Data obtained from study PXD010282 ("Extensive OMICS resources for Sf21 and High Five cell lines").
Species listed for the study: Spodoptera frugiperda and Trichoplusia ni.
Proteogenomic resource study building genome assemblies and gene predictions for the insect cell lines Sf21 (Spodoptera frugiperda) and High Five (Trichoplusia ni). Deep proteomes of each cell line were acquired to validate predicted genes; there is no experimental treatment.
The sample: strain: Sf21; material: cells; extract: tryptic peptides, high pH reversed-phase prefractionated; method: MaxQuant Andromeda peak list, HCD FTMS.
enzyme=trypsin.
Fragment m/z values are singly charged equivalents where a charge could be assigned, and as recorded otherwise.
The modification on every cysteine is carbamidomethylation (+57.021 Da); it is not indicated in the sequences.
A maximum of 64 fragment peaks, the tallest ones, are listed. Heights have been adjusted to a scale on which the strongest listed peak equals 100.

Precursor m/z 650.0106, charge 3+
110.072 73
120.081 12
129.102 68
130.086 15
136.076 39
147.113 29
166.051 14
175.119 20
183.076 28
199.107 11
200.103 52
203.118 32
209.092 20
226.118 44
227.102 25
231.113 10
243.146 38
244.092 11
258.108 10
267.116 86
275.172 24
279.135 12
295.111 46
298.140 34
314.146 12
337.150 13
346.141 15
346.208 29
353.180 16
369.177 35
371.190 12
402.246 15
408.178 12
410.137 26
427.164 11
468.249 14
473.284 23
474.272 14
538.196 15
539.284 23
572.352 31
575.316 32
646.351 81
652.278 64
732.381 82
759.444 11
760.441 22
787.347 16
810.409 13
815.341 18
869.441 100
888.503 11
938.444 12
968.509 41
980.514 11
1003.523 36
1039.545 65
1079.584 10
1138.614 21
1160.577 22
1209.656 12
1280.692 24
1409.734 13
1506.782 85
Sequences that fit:
1. AQNKPEAAVAVHCVAGLGR [99%]
Molecular formula: C82H138N28O25S | Calculated mass: 1947.0109 Da | Bonds covered: 15 of 18 | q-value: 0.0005 | Order taken from the database: A1-Q2, G16-G18
What each peak is: 110.072 = imm H; 175.119 = y1; 183.076 = b2-NH3; 199.107 = int. PE-CO; 200.103 = b2; 209.092 = int. PE-H2O; 227.102 = int. PE; 243.146 = int. NK; 298.140 = int. PEA; 314.146 = b3; 369.177 = int. PEAA; 371.190 = int. EAAV; 402.246 = y4; 468.249 = int. PEAAV; 473.284 = y5; 539.284 = int. PEAAVA; 572.352 = y6; 732.381 = y7; 810.409 = b8; 869.441 = y8; 968.509 = y9; 980.514 = b10; 1039.545 = y10; 1079.584 = b11; 1138.614 = y11; 1209.656 = y12; 1280.692 = y13; 1409.734 = y14; 1506.782 = y15